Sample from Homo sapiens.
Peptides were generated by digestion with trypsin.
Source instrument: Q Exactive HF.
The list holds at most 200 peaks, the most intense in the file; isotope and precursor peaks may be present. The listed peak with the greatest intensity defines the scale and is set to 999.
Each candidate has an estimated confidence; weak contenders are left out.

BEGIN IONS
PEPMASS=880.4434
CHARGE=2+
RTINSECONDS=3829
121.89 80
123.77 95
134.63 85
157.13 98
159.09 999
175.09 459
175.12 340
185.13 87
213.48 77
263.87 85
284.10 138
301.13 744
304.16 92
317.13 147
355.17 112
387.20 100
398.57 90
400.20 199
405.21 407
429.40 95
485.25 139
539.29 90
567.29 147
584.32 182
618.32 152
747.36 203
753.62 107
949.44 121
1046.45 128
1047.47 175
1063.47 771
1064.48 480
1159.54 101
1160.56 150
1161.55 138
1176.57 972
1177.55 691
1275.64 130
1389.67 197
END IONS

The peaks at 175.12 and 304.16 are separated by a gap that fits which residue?
The separation is 129.04, consistent with glutamate (E) at residue mass 129.04.

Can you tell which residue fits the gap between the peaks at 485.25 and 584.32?
Difference 99.07, in line with valine (V) (residue mass 99.07).

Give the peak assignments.
y1 +R	175.12
y2 +E	304.16
y3 +T	405.21
y5 +NV	618.32
y6 +E	747.36
y7 +W[Oxidation]	949.44
y8 +N	1063.47
y9 +I	1176.57
y10 +V	1275.64
y11 +N	1389.67
b2 +AI	185.13
b4 +WN	485.25
b5 +V	584.32
y3-18	387.20
y8-17	1046.45
y9-17	1159.54
b5-17	567.29
a2	157.13
WN internal	301.13
NW[Oxidation] internal	317.13
WNV internal	400.20
imm(W)	159.09
y8 M+1	1064.48

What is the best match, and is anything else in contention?
AIWNVINW[Oxidation]ENVTER
How sure: 0.90

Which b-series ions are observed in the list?
b2, b4 and b5.

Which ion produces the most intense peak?
What appears at m/z 159.09 is imm(W), namely the immonium ion of tryptophan.